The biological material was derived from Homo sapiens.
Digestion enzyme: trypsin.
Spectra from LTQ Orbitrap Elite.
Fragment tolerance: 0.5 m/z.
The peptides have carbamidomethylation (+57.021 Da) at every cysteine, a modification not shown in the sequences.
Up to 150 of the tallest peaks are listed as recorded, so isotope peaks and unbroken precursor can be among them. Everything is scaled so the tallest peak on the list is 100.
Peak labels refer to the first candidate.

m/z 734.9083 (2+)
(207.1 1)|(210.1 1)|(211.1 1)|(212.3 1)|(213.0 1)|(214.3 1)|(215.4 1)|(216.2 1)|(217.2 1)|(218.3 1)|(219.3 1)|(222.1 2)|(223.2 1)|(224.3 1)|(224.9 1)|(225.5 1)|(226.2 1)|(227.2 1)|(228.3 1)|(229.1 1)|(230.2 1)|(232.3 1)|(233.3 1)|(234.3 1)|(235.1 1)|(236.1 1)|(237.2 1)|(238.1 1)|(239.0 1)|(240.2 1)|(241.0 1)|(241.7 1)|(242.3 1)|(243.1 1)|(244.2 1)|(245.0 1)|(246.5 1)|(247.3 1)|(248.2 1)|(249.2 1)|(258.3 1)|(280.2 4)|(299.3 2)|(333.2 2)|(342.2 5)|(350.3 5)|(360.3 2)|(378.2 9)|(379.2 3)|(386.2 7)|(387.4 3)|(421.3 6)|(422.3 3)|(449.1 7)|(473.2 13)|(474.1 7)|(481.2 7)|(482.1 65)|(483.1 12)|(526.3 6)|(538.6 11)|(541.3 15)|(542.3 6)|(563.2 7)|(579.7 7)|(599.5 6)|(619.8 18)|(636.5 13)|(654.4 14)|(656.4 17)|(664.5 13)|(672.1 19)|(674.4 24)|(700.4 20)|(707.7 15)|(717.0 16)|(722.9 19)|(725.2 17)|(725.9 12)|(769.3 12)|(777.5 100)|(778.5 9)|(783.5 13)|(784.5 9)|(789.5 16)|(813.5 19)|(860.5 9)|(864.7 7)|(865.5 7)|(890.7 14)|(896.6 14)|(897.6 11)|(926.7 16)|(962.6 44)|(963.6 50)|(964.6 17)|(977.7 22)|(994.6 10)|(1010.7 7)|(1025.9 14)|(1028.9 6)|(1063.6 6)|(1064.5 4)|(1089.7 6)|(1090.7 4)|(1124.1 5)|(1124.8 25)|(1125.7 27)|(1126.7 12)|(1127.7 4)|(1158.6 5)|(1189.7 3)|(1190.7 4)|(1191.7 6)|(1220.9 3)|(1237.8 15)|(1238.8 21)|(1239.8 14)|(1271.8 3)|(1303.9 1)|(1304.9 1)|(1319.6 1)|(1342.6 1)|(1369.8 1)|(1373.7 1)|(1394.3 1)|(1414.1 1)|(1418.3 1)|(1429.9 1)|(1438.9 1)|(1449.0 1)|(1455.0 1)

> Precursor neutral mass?
1467.802 Da, i.e. (m/z − 1.00728) × 2.

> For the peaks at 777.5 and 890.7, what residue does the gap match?
Subtraction gives 113.2, which matches the residue mass of leucine or isoleucine (L/I) (113.1).

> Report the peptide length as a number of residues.
It contains 14 residues.

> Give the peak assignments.
y2 at 280.2; y7 at 777.5; y8 at 890.7; y9 at 977.7; y10 at 1124.8; b8 at 789.5; b12 at 1189.7; y3-NH3 at 378.2; b7-H2O at 674.4; a7 at 664.5; a9 at 860.5; y3-NH3 isotope at 379.2; y7 isotope at 778.5

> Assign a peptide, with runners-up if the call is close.
1. VGTSFSIPVVSDVR(+6.02), 99%